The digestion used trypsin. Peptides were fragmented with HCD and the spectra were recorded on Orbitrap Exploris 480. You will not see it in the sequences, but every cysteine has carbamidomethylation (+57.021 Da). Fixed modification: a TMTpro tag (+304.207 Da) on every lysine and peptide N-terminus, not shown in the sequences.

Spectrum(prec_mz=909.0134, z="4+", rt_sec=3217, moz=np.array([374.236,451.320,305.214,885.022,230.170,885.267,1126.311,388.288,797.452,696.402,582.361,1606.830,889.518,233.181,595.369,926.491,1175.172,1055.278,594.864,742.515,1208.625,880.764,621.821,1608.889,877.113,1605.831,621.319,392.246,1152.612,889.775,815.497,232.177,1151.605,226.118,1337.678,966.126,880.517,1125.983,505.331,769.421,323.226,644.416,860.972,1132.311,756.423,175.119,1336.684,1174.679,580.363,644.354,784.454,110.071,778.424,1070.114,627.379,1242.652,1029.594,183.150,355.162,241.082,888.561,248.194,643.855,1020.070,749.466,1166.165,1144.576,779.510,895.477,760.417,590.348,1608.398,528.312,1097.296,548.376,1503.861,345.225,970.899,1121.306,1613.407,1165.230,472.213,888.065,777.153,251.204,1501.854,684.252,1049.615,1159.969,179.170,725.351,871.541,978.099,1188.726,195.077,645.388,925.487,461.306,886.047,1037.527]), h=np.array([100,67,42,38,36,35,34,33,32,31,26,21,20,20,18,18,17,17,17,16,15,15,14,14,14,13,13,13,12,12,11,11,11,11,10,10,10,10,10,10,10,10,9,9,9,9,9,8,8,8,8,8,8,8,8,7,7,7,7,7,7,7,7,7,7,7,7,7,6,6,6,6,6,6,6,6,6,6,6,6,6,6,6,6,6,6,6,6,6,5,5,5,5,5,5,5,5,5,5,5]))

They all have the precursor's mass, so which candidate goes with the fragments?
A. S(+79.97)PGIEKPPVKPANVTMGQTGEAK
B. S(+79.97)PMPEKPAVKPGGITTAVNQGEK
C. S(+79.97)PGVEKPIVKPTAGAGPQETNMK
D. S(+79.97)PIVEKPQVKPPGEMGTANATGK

The answer is S(+79.97)PGVEKPIVKPTAGAGPQETNMK, option C. Matched b and y fragment ions: 4 for A, 4 for B, 12 for C and 3 for D.

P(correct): 99%
Ion assignments: 451.320: y1, 305.214: cleaved tag, 797.452: y4, 696.402: y3, 582.361: y2, 1606.830: y13 isotope, 595.369: b6-H3PO4++ isotope, 926.491: y5, 594.864: b6-H3PO4++, 742.515: internal KPIV, 1208.625: y8, 1605.831: y13, 1152.612: y7 isotope, 815.497: internal PGVEK, 1151.605: y7, 226.118: internal AGP, 1337.678: y10 isotope, 756.423: b5-H3PO4, 1336.684: y10, 644.354: b6++ isotope, 627.379: b4-H3PO4, 355.162: internal PQE, 643.855: b6++, 749.466: b9-H3PO4++, 528.312: b3-H3PO4, 472.213: b1, 725.351: b4, 1188.726: b6-H3PO4, 1037.527: y6-NH3